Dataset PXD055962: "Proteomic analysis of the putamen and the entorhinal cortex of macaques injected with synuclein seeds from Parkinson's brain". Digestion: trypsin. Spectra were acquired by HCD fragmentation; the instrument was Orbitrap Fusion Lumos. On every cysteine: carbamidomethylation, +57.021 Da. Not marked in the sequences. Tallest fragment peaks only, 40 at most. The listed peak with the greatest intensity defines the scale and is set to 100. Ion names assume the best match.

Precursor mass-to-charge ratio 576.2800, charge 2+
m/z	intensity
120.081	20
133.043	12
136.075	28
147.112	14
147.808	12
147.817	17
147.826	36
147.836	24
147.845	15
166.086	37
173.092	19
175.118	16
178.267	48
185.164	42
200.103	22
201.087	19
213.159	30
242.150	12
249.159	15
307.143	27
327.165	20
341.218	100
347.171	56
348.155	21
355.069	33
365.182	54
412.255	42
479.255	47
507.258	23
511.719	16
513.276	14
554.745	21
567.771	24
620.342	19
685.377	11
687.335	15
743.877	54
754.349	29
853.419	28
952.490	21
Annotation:
147.112: y1 +K
307.143: y2 +C
507.258: y4 +SI
620.342: y5 +L
133.043: a1
567.771: p-NH3 2+
Plausible peptides:
* CGSNLLSICK (0.70)
Neutral mass: 1150.545 Da